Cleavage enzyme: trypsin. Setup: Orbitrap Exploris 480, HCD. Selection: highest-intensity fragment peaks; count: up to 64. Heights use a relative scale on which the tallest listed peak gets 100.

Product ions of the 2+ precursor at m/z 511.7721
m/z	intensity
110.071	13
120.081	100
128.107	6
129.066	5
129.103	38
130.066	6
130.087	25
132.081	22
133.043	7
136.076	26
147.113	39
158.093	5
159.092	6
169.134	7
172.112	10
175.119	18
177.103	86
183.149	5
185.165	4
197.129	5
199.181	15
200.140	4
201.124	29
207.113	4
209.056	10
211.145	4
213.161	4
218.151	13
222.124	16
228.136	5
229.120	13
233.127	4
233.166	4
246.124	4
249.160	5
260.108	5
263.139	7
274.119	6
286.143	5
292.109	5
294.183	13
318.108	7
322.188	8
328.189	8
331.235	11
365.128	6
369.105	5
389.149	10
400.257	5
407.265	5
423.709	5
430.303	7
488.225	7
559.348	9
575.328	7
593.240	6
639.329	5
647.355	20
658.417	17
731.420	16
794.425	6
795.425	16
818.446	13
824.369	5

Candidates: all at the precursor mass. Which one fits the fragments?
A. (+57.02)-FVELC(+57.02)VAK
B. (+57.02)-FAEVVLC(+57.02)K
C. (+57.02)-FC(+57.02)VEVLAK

C: (+57.02)-FC(+57.02)VEVLAK. Tally of matched b and y ions: 3 for A, 2 for B and 9 for C.

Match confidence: strong
Fragment annotation: 120.08 = imm. F | 129.10 = y1-H2O | 130.09 = y1-NH3 | 133.04 = imm. C(cam) | 147.11 = y1 | 177.10 = a1 | 185.17 = internal VL-CO | 200.14 = y2-H2O | 201.12 = y2-NH3 | 213.16 = internal VL | 218.15 = y2 | 229.12 = internal VE | 260.11 = internal C(+57.02)V | 328.19 = internal VEV | 331.24 = y3 | 365.13 = b2 | 389.15 = internal C(+57.02)VE | 430.30 = y4 | 559.35 = y5 | 593.24 = b4 | 658.42 = y6 | 818.45 = y7